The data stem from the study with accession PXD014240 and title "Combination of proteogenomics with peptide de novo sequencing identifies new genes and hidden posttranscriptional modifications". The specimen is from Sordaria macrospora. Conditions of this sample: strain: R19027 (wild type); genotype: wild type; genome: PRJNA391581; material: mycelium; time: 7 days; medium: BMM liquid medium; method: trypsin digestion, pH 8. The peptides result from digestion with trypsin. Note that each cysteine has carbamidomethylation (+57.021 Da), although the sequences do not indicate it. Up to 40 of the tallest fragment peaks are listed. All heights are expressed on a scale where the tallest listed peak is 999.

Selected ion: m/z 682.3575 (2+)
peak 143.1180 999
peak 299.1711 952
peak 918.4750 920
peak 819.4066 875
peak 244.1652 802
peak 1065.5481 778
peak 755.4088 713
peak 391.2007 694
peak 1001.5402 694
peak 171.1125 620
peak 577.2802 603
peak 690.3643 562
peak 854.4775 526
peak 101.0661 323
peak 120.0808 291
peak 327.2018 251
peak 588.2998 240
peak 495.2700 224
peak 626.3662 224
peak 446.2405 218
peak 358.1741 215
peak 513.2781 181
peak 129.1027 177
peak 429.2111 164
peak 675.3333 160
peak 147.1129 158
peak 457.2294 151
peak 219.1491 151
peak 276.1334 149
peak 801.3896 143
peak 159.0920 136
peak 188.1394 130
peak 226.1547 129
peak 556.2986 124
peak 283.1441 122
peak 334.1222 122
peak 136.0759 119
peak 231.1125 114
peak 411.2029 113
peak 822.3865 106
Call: GLQFVELWM(ox)PK
Match confidence: very high
Mods: oxidation on M9
Molecular formula: C65H98N14O16S
Precursor mass error: -0.1 ppm
Matched intensity: 86%
Bond coverage: 9 of 10
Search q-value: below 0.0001
Organism: Sordaria macrospora
Labelled peaks:
imm F 120.0808
y1-H2O 129.1027
a2 143.1180
y1 147.1129
imm W 159.0920
b2 171.1125
y2-H2O 226.1547
y2 244.1652
QF internal 276.1334
b3 299.1711
y3-CH4SO 327.2018
WM(ox) internal 334.1222
y3 391.2007
b4-NH3 429.2111
b4 446.2405
y4-CH4SO 513.2781
y4 577.2802
y9-H2O^2+ 588.2998
y5-CH4SO 626.3662
y5 690.3643
y6-CH4SO 755.4088
y6-H2O 801.3896
y6 819.4066
y7-CH4SO 854.4775
y7 918.4750
y8-CH4SO 1001.5402
y8 1065.5481